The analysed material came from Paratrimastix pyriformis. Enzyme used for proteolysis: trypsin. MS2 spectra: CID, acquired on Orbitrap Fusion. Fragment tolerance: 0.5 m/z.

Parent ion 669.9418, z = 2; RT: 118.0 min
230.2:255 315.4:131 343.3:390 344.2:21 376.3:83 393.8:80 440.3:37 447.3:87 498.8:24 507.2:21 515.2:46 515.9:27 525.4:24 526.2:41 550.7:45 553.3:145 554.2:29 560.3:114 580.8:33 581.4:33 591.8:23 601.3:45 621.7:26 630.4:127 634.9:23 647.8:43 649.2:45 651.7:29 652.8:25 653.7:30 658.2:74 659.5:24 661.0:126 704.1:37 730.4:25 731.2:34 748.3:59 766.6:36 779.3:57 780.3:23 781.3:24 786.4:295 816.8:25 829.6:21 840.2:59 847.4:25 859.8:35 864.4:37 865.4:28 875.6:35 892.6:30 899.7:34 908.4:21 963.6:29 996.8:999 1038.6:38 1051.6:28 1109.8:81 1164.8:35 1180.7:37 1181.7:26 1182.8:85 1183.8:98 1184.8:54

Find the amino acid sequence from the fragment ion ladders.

With m/z 669.9418 and charge 2+, the precursor has a neutral mass of 1337.869 Da.

y ladder (C-terminus first), start = water + proton (19.018):
y1 376.3: +357.3 = K(+229.16)
y2 447.3: +71.0 = A
y3 560.3: +113.0 = L/I
y5 786.4: +226.1 = a gap that could be E + P, or L/I + L/I
y6 899.7: +113.3 = L/I
y7 996.8: +97.1 = P
Last y ion to whole peptide (MH+): 342.1 = L/I with the terminal +229.16

Reading the b ions from the N-terminus, with a proton (1.007) as the start:
b1 343.3: +342.3 = L/I with the terminal +229.16
b2 440.3: +97.0 = P
b3 553.3: +113.0 = L/I
b5 779.3: +226.0 = a gap that could be E + P, or L/I + L/I
b6 892.6: +113.3 = L/I
b7 963.6: +71.0 = A
Spacing between the final b ion and MH+ minus water: 357.3 = K(+229.16)

Together the steps give (+229.16)-LPL{226.0}LAK(+229.16), with each open stretch written as its mass. L is written for L/I.

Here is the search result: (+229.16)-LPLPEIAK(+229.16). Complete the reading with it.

PE weighs 226.095, for the gap of 226.0.
The whole peptide comes to 1337.869 Da, against 1337.869 measured.

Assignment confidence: firm, 99%
Ions assigned:
376.3: y1
447.3: y2
560.3: y3
786.4: y5
393.8: y5 2+
899.7: y6
996.8: y7
343.3: b1
440.3: b2
553.3: b3
779.3: b5
892.6: b6
963.6: b7
315.4: a1
525.4: a3
661.0: precursor-H2O 2+
554.2: b3 iso1
780.3: b5 iso1